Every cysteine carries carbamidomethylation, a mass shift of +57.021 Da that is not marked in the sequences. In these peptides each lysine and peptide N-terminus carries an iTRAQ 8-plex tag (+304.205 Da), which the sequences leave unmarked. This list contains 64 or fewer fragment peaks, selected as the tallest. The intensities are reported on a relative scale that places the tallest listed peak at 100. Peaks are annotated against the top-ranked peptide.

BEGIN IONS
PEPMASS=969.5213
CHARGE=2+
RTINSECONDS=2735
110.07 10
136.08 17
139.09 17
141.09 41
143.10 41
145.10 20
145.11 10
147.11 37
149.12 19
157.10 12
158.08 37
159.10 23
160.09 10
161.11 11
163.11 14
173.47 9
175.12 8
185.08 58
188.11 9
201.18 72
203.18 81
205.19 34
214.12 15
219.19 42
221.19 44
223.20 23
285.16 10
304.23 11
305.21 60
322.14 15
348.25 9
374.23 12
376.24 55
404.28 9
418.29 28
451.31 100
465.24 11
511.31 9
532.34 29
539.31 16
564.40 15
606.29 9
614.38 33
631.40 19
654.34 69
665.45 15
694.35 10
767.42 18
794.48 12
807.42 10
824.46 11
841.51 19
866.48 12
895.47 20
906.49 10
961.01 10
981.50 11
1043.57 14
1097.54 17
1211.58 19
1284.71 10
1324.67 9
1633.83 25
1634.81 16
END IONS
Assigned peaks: y(1) (451.31), b(3) (654.34), b(1) (376.24), y(2) (614.38), b(5) (895.47), b(8) (1211.58), y(4) (841.51), b(4) (767.42), immonium Y (136.08), b(7) (1097.54), b(2) (539.31), y(6) (1043.57), prec-NH3^2 (961.01), y(8) (1284.71), a(2) (511.31), a(1) (348.25), b(9) (1324.67)
Candidate: AYDLQSDNLYK (50%); or AYDLQSDNIYK (50%)

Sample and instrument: Species of origin: Sus scrofa domesticus. Conditions of this sample: run type: fraction series; strain: Duroc x Landrace x Large White crossbred; material: longissimus dorsi skeletal muscle; multiplexed diets: control (1.31% lysine), lysine deficiency (0.83% lysine), lysine rescue, pooled reference; fraction: 10. enzyme=trypsin. Precursors were fragmented using HCD; instrument: Orbitrap Fusion.